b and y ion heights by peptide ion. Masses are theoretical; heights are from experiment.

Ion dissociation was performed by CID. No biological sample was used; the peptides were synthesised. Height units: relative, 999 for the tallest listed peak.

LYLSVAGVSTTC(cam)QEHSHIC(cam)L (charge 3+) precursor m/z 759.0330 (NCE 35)
271.641,2 y4²⁺
277.155,156 b2
292.133,17 y2
315.157,1 y5²⁺
383.687,12 y6²⁺
390.239,62 b3
405.217,11 y3
477.271,36 b4
512.237,10 y8²⁺
542.276,7 y4
576.339,96 b5
592.253,23 y9²⁺
629.308,134 y5
642.777,42 y10²⁺
647.376,92 b6
693.300,172 y11²⁺
704.398,54 b7
736.816,213 y12²⁺
766.366,5 y6
786.351,151 y13²⁺
803.466,39 b8
814.861,999 y14²⁺
823.896,4 b15²⁺
890.498,21 b9
895.409,16 y7
943.430,868 y17²⁺
991.546,94 b10
992.483,46 b18²⁺
1023.468,3 y8
1092.594,7 b11
1183.498,4 y9
1252.624,6 b12
1380.683,3 b13
1385.594,6 y11
1472.626,2 y12
1885.853,1 y17

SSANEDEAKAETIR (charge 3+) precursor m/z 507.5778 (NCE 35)
175.071,155 b2
175.119,155 y1
195.129,5 y3²⁺
246.108,38 b3
288.203,22 y2
295.169,15 y5²⁺
359.216,87 y6²⁺
360.151,52 b4
389.251,43 y3
394.735,105 y7²⁺
459.256,106 y8²⁺
466.701,28 b9²⁺
489.194,218 b5
516.770,159 y9²⁺
518.293,65 y4
566.741,40 b11²⁺
581.291,143 y10²⁺
589.330,95 y5
604.221,45 b6
617.265,18 b12²⁺
638.312,663 y11²⁺
673.807,999 b13²⁺
673.831,999 y12²⁺
717.347,195 y13²⁺
717.425,195 y6
733.263,23 b7
788.462,20 y7
804.301,16 b8
917.505,8 y8
932.396,3 b9
1003.433,4 b10
1132.475,2 b11

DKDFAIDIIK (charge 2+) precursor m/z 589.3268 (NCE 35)
244.129,141 b2
260.197,52 y2
289.134,1 b5²⁺
345.676,2 b6²⁺
359.156,199 b3
373.281,208 y3
403.190,4 b7²⁺
410.252,2 y7²⁺
467.766,2 y8²⁺
488.308,225 y4
506.225,123 b4
531.813,574 y9²⁺
577.262,71 b5
601.392,162 y5
672.429,389 y6
690.346,130 b6
805.373,234 b7
819.497,528 y7
918.457,97 b8
934.524,999 y8
1031.541,136 b9

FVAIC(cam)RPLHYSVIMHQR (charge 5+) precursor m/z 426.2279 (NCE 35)
147.417,4 y3³⁺
152.092,1 y2²⁺
175.119,29 y1
191.097,5 y4³⁺
220.622,423 y3²⁺
247.144,999 b2
286.142,38 y4²⁺
303.178,137 y2
318.181,87 b3
345.180,308 y8³⁺
365.536,150 b9³⁺
374.202,13 b6²⁺
390.866,92 y9³⁺
392.218,85 y6²⁺
419.890,11 b10³⁺
428.561,3 y10³⁺
431.265,5 b4
435.734,240 y7²⁺
440.236,230 y3
448.901,37 b11³⁺
460.912,61 y11³⁺
479.271,24 b8²⁺
481.924,14 b12³⁺
512.945,143 y12³⁺
517.266,683 y8²⁺
519.618,12 b13³⁺
547.800,297 b9²⁺
566.289,916 y13³⁺
571.277,128 y4
585.795,76 y9²⁺
591.296,23 b5
603.984,300 y14³⁺
608.985,11 b15³⁺
642.338,17 y10²⁺
651.671,5 b16³⁺
672.848,3 b11²⁺
684.361,80 y5
690.864,19 y11²⁺
722.382,121 b12²⁺
747.397,3 b6
768.914,1 y12²⁺
778.924,25 b13²⁺
783.429,20 y6
844.444,3 b14²⁺
844.450,3 b7
870.461,17 y7
957.534,9 b8
1033.525,7 y8

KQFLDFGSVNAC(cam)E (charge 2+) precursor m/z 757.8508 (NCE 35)
257.161,24 b2
308.091,501 y2
379.128,140 y3
390.208,4 b6²⁺
404.229,79 b3
493.171,369 y4
511.769,10 b9²⁺
517.313,419 b4
568.790,65 b10²⁺
592.240,187 y5
604.309,286 b11²⁺
632.340,606 b5
679.272,123 y6
684.324,919 b12²⁺
736.293,561 y7
779.409,609 b6
836.430,207 b7
883.361,561 y8
923.462,279 b8
998.388,459 y9
1022.531,999 b9
1111.472,171 y10
1136.573,431 b10
1207.611,992 b11
1258.541,117 y11
1367.641,49 b12
1386.599,1 y12

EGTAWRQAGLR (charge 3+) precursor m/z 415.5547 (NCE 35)
144.605,1 y2²⁺
173.116,6 y3²⁺
175.119,20 y1
187.071,6 b2
208.634,18 y4²⁺
272.664,24 y5²⁺
288.119,24 b3
288.203,24 y2
345.224,430 y3
350.714,862 y6²⁺
351.172,348 b6²⁺
359.156,10 b4
415.201,1 b7²⁺
416.262,37 y4
443.754,999 y7²⁺
450.720,7 b8²⁺
479.230,165 b9²⁺
479.272,165 y8²⁺
529.796,41 y9²⁺
544.320,106 y5
545.235,32 b5
558.307,16 y10²⁺
700.421,9 y6
701.337,8 b6

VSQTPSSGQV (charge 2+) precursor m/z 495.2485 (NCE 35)
187.108,24 b2
246.145,9 y2
303.166,69 y3
315.166,37 b3
390.198,36 y4
416.214,790 b4
477.230,224 y5
513.267,23 b5
574.283,999 y6
600.299,39 b6
675.331,85 y7
687.331,81 b7
744.352,20 b8
803.389,19 y8
872.411,94 b9
890.421,3 y9

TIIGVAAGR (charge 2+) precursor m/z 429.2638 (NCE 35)
175.119,9 y1
215.139,436 b2
232.140,54 y2
237.145,4 y5²⁺
265.656,1 y6²⁺
303.178,93 y3
322.198,193 y7²⁺
328.223,132 b3
374.215,257 y4
378.740,6 y8²⁺
385.245,43 b4
473.283,75 y5
484.313,134 b5
530.305,389 y6
555.350,52 b6
626.387,30 b7
643.389,999 y7
683.409,7 b8
756.473,1 y8

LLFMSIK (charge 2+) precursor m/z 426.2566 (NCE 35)
147.113,4 y1
227.175,310 b2
260.197,3 y2
313.173,9 y5²⁺
347.229,18 y3
369.715,2 y6²⁺
374.244,25 b3
478.269,46 y4
505.284,4 b4
592.316,3 b5
625.338,999 y5
705.400,4 b6
738.422,48 y6

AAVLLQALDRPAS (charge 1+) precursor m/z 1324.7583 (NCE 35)
430.241,586 y4
468.318,41 b5
545.268,25 y5
596.377,61 b6
658.352,31 y6
667.414,122 b7
729.389,72 y7
780.498,76 b8
857.448,26 y8
895.525,55 b9
970.532,49 y9
1051.626,999 b10
1083.616,46 y10
1148.679,18 b11
1182.684,40 y11
1219.716,461 b12
1253.721,10 y12

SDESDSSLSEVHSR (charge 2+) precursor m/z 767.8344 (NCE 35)
262.151,127 y2
332.109,54 b3
399.210,342 y3
414.222,7 y7²⁺
419.141,40 b4
457.738,18 y8²⁺
498.278,366 y4
501.254,110 y9²⁺
534.168,97 b5
558.768,58 y10²⁺
602.284,268 y11²⁺
621.200,118 b6
627.321,254 y5
637.263,34 b12²⁺
666.805,619 y12²⁺
708.232,105 b7
714.353,999 y6
724.318,199 y13²⁺
821.316,79 b8
827.437,326 y7
908.348,35 b9
914.469,302 y8
1001.501,463 y9
1037.391,46 b10
1116.528,137 y10
1136.459,95 b11
1203.560,112 y11
1273.518,197 b12
1332.603,9 y12
1360.550,53 b13

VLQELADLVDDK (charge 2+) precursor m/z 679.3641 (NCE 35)
213.160,63 b2
262.140,131 y2
341.218,134 b3
352.677,1 y6²⁺
377.167,452 y3
388.195,1 y7²⁺
444.737,20 y8²⁺
470.261,156 b4
476.235,269 y4
509.259,2 y9²⁺
573.288,949 y10²⁺
583.345,387 b5
589.319,191 y5
629.830,157 y11²⁺
654.382,362 b6
704.346,680 y6
769.409,124 b7
775.383,999 y7
882.493,225 b8
888.467,395 y8
981.562,459 b9
1017.510,542 y9
1096.589,67 b10
1145.568,325 y10
1211.615,34 b11
1258.652,14 y11